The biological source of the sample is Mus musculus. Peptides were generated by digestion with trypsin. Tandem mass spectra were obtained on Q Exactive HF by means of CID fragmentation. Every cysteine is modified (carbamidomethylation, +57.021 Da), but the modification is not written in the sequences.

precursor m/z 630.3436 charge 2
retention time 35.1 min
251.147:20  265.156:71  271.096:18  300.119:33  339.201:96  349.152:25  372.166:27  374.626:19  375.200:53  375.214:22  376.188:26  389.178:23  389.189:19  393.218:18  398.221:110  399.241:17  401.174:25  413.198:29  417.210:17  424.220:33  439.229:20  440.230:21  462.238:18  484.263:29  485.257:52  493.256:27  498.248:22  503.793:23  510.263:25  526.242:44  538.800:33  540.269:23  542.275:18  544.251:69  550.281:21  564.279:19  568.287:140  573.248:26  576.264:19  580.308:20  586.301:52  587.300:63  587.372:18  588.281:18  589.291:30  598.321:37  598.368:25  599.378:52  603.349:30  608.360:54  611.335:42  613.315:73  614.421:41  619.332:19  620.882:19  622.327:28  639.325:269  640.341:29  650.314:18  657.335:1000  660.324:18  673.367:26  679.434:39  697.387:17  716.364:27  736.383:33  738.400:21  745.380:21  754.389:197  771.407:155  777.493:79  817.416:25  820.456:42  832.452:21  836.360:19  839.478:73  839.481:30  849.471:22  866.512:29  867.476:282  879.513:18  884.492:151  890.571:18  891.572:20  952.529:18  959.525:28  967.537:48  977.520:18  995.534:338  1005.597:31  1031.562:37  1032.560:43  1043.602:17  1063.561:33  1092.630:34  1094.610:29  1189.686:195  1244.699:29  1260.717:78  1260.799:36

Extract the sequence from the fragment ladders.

Converting the precursor at m/z 630.3436 (2+) to neutral mass gives 1258.673 Da.

y series, C-terminal end first, starting from the mass of water plus a proton (19.018):
y2 265.156: +246.138 = a gap (could be F + V, in either order)
y3 393.218: +128.062 = Q
y5 603.349: +210.131 = a gap (could be L/I + P, in either order)
Last y ion to whole peptide (MH+): 656.33 = a gap (residues unknown)

b ladder as read from the N-terminus, with a proton (1.007) as the base:
b2 251.147: +250.140 = a gap (could be H + L/I, in either order)
b3 398.221: +147.074 = F
b4 485.257: +87.036 = S
b5 586.301: +101.044 = T
b6 657.335: +71.034 = A
b7 754.389: +97.054 = P
b8 867.476: +113.087 = L/I
b9 995.534: +128.058 = Q
b10 1094.610: +99.076 = V
Beyond the last b ion, up to the whole peptide (MH+, less water): 147.06 = F

Partial sequence: <gap 250.140>FSTAPLQVF. Mass does not tell L from I, so L stands for either.

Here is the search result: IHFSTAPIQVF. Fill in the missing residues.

250.140 = IH (calculated 250.143)
Its calculated mass is 1258.671 Da, and the precursor gives 1258.673.

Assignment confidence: confident
Interpreted peaks: 265.16 y2, 393.22 y3, 603.35 y5, 251.15 b2, 398.22 b3, 485.26 b4, 586.30 b5, 657.34 b6, 754.39 b7, 867.48 b8, 995.53 b9, 1094.61 b10, 376.19 y3-NH3, 568.29 b5-H2O, 639.33 b6-H2O, 736.38 b7-H2O, 849.47 b8-H2O, 977.52 b9-H2O, 538.80 b10-H2O++, 839.48 a8, 967.54 a9, 372.17 internal HFS